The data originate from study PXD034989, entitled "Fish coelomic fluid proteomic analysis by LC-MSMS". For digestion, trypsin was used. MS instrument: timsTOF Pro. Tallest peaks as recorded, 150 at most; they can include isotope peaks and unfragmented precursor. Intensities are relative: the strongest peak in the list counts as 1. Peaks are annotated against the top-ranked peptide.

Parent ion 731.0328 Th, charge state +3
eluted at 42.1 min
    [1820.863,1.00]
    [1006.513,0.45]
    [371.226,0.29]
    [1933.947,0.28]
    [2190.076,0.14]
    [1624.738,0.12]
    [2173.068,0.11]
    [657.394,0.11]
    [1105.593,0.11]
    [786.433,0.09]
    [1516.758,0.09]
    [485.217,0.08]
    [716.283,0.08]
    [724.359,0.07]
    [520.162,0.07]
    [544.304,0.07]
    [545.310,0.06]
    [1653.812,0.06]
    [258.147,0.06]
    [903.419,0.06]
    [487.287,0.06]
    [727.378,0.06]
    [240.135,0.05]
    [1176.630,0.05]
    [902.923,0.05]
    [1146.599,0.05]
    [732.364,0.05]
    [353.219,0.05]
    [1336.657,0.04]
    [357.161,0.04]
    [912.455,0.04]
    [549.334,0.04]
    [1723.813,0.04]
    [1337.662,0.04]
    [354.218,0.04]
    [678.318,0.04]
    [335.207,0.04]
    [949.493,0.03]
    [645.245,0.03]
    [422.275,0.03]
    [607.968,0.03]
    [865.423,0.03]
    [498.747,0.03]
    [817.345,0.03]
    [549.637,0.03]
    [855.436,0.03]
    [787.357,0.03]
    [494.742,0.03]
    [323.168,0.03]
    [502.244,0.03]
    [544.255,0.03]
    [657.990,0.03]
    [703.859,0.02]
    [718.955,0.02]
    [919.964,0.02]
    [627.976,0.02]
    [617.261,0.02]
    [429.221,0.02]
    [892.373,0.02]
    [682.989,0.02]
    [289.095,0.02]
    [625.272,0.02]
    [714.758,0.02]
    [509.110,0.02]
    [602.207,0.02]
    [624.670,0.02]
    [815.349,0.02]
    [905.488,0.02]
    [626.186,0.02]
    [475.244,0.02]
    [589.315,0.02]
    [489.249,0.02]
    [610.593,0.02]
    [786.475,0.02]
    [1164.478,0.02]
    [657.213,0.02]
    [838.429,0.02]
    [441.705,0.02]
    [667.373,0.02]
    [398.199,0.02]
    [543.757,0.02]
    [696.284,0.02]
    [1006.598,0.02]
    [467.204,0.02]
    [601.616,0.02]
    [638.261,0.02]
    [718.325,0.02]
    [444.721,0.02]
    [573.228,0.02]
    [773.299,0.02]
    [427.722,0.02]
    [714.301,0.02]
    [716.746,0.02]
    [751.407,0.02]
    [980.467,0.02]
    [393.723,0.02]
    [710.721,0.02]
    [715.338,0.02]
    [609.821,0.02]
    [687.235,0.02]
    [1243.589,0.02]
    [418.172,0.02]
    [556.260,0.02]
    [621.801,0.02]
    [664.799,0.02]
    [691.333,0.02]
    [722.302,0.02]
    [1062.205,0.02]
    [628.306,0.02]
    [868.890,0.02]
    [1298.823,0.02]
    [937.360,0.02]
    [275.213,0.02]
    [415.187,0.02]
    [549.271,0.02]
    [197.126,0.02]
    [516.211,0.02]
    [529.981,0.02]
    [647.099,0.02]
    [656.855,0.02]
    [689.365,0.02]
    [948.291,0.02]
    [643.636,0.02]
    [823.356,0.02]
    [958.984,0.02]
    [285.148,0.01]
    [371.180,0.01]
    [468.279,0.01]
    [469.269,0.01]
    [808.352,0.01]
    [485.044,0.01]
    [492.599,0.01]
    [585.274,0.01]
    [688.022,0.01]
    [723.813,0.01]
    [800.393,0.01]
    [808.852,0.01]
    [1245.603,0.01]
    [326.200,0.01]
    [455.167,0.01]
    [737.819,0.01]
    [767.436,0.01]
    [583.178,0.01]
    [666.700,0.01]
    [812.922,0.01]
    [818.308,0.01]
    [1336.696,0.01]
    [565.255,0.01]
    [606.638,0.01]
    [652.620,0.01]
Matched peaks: 1820.863: y16 | 1006.513: y9 | 371.226: b3 | 1933.947: y17 | 1624.738: y14 | 657.394: y6 | 1105.593: y10 | 786.433: y7 | 485.217: int PVC[+57.0215]Q | 716.283: int PVC[+57.0215]QC[+57.0215]A | 724.359: y13-NH3²⁺ | 520.162: int C[+57.0215]QC[+57.0215]A | 544.304: y5 | 258.147: b2 | 487.287: y4 | 727.378: b6 | 240.135: b2-H2O | 1176.630: y11 | 353.219: b3-H2O | 1336.657: y12 | 357.161: int PVC[+57.0215] | 549.334: b5-H2O | 1723.813: y15 | 1337.662: y12 isotope | 949.493: y8 | 645.245: int PVC[+57.0215]QC[+57.0215] | 855.436: b7 | 544.255: b9²⁺ isotope | 289.095: int C[+57.0215]Q | 475.244: y8²⁺ | 543.757: b9²⁺ | 393.723: y7²⁺ | 621.801: b11²⁺ | 468.279: b4 | 469.269: y4-H2O | 688.022: y18³⁺
Best match: EKIPVC[+57.0215]QC[+57.0215]AVGYELGPDKK
Confidence: 99%
Mods: carbamidomethylation on C6 and carbamidomethylation on C8
Calculated mass: 2190.0813 Da
Precursor mass error: -2.2 ppm
Bonds covered: 15 of 18
Protein: Coagulation factor IX (f9b, A0A8C9X3N9)
Order not shown by the fragments: P16-K19